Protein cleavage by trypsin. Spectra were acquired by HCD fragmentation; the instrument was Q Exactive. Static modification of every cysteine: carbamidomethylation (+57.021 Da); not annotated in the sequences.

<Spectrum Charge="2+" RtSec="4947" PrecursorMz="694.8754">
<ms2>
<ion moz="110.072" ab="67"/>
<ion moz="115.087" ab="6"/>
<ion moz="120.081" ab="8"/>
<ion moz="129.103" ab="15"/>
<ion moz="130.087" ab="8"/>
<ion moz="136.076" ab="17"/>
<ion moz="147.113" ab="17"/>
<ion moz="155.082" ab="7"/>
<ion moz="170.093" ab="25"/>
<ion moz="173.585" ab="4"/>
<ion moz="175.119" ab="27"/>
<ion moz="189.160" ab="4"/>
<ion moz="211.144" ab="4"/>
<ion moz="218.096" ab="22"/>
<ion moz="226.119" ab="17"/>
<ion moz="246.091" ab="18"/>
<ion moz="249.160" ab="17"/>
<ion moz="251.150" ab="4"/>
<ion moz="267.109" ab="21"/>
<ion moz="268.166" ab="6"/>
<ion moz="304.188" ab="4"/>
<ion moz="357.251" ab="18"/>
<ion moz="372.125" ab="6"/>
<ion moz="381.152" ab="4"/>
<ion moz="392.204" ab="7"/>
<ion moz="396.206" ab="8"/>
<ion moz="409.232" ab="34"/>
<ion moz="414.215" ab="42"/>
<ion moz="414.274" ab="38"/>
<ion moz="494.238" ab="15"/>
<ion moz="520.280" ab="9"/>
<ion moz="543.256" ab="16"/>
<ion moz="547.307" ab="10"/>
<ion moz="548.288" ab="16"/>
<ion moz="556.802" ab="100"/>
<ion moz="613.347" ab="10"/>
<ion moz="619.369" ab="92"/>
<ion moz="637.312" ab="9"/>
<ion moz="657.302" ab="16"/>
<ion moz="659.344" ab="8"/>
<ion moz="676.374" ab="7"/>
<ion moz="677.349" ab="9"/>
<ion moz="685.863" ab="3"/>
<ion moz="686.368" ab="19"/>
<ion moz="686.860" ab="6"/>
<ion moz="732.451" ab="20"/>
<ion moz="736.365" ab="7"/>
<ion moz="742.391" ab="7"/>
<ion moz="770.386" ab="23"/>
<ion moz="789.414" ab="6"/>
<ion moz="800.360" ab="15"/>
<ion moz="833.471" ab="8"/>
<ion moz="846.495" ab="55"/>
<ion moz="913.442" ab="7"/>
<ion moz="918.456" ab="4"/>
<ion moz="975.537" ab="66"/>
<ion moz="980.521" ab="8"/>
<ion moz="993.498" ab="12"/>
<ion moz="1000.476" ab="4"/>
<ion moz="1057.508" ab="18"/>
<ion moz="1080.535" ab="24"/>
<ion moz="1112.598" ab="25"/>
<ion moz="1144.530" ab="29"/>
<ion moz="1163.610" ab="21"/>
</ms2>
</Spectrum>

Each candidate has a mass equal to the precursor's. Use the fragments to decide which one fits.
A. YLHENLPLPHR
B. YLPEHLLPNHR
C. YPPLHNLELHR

YLHENLPLPHR (A). Series b and y, matched ions: 14 for A, 4 for B and 2 for C.

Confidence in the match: 99%
Identified fragments: {"y9++": 556.802, "y5": 619.369, "immonium H": 110.072, "y8": 975.537, "y7": 846.495, "b3": 414.215, "y3": 409.232, "y1": 175.119, "y9": 1112.598, "b6": 770.386, "int HE": 267.109, "y6": 732.451, "prec-NH3++": 686.368, "a2": 249.160, "immonium Y": 136.076, "b4": 543.256, "y9-NH3++": 548.288, "b5": 657.302, "int LHEN": 494.238, "y10++": 613.347, "b3-H2O": 396.206, "b8": 980.521, "a6": 742.391, "y3-NH3": 392.204, "int HEN": 381.152, "int LH": 251.150, "int LP": 211.144}